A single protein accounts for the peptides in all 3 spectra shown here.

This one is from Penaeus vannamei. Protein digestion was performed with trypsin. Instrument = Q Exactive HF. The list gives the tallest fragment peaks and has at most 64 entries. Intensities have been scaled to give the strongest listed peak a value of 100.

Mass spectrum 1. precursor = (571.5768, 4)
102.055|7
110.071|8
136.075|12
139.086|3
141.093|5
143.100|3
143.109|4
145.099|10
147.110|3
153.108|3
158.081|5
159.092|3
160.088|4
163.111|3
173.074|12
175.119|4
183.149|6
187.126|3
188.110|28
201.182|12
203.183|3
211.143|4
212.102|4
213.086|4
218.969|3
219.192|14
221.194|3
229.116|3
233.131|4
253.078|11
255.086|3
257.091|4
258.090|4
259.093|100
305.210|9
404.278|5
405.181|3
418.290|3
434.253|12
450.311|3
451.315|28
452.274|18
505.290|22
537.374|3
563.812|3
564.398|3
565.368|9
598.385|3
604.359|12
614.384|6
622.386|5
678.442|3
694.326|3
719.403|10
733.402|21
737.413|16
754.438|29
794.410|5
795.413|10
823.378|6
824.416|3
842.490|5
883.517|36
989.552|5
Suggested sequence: (itraq8)-EAVELPLTHFDLYK(itraq8)
Confidence in the match: very strong, 99%
Other contenders: none
Annotation:
451.315: y1
505.290: b2
733.402: b4
434.253: b1
604.359: b3
136.075: Imm-Y
719.403: y9^2
305.210: tag ion
110.071: Imm-H
102.055: Imm-E
614.384: y2
842.490: y4
989.552: y5
563.812: y6^2

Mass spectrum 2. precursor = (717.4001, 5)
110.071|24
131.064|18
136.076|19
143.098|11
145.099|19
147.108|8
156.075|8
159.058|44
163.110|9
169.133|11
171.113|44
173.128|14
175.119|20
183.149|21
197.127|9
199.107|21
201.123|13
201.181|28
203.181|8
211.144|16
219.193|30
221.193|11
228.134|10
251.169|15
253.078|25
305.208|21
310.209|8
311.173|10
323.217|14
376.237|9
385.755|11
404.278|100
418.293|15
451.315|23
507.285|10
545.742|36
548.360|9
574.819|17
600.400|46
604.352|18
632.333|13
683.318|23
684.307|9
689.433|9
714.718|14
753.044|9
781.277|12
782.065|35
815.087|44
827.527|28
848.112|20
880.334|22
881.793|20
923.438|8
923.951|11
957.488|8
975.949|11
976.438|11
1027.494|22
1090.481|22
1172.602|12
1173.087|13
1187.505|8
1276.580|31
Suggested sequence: (itraq8)-VPVLGGLTVVSDETTK(itraq8)DDYNTYK(itraq8)R
Confidence in the match: very strong, 99%
Other contenders: none
Annotation:
404.278: b1
600.400: b3
815.087: y15^3
782.065: y14^3
827.527: b6
881.793: y17^3
175.119: y1
848.112: y16^3
136.076: Imm-Y
574.819: y6^2
714.718: y12^3
632.333: y7^2
1172.602: y14^2
228.134: int. LGG
753.044: y13^3
957.488: y20^3

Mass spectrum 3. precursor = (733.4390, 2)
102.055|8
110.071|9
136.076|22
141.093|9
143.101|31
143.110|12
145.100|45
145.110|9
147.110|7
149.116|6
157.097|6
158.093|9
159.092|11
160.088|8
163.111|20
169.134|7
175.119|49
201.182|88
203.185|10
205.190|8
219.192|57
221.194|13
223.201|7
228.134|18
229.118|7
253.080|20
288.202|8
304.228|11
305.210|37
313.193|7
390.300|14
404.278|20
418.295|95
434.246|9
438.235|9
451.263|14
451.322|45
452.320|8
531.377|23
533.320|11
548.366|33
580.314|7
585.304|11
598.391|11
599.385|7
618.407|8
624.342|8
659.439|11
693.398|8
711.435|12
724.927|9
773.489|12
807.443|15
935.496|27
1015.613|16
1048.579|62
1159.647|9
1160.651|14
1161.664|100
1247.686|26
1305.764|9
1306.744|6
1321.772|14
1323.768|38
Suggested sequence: (itraq8)-LLQNLEYLR
Confidence in the match: very strong, 99%
Other contenders: none
Annotation:
1161.664: b7-NH3
418.295: b1
1048.579: y8
175.119: y1
935.496: y7
531.377: b2
136.076: Imm-Y
228.134: int. NL
1015.613: b6
807.443: y6
390.300: a1
1160.651: b7-H2O
451.263: y3
773.489: b4
659.439: b3
724.927: prec-NH3^2
158.093: y1-NH3
434.246: y3-NH3
693.398: y5
102.055: Imm-E
288.202: y2
580.314: y4

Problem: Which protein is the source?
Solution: 26S protease regulatory subunit 6b (C7M84_010941, A0A423T2X3).

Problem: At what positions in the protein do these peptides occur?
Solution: VPVLGGLTVVSDETTKDDYNTYKR (21-44), LLQNLEYLR (45-53), EAVELPLTHFDLYK (177-190).

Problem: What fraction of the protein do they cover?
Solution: Residues covered: 47; residues in the protein: 429; coverage: 11%.